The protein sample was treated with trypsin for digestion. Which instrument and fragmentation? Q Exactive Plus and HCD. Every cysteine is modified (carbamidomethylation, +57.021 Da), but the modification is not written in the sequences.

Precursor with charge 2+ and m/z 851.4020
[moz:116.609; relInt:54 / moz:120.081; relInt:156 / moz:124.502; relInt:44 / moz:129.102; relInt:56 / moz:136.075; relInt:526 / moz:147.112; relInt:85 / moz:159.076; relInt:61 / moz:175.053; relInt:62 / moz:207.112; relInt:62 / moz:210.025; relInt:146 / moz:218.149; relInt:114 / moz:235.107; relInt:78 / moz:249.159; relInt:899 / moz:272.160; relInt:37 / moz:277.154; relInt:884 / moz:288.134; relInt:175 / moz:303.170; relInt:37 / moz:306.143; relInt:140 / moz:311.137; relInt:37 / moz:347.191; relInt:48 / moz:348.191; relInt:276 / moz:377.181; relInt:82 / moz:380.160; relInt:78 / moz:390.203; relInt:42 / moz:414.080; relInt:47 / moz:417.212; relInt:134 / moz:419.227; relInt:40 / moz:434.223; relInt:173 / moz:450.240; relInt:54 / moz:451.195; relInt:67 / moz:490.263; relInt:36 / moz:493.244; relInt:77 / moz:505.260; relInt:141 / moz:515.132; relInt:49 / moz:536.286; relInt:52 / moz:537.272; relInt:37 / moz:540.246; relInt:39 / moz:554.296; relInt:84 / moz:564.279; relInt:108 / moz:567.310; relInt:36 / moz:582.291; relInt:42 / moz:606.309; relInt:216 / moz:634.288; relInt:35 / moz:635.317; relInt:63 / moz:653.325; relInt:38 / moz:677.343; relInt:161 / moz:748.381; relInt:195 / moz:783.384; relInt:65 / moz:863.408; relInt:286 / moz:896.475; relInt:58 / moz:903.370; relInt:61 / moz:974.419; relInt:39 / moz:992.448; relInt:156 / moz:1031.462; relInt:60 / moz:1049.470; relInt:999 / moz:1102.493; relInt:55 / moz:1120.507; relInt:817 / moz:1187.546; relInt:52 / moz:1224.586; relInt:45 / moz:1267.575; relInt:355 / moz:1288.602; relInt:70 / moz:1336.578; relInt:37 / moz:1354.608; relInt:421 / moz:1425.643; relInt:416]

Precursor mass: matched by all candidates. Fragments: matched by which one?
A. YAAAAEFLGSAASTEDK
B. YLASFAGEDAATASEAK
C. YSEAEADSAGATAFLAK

B, i.e. YLASFAGEDAATASEAK.

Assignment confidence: very strong
Explained peaks: 1049.470 -> y11, 249.159 -> a2, 277.154 -> b2, 1120.507 -> y12, 136.075 -> Imm-Y, 1354.608 -> y14, 1425.643 -> y15, 1267.575 -> y13, 863.408 -> y9, 348.191 -> b3, 606.309 -> y6, 748.381 -> y8, 288.134 -> int. ASF-H2O, 434.223 -> y4, 677.343 -> y7, 120.081 -> Imm-F, 992.448 -> y10, 505.260 -> y5, 306.143 -> int. ASF, 417.212 -> b4-H2O, 218.149 -> y2, 564.279 -> b5-H2O, 147.112 -> y1, 554.296 -> a5, 377.181 -> int. ASFA, 235.107 -> int. SF, 635.317 -> b6-H2O, 207.112 -> int. SF-CO, 159.076 -> int. AS, 1031.462 -> y11-H2O, 129.102 -> y1-H2O, 1102.493 -> y12-H2O, 347.191 -> y3, 582.291 -> b5, 419.227 -> int. LASF, 653.325 -> b6, 272.160 -> int. LAS, 634.288 -> y13^2+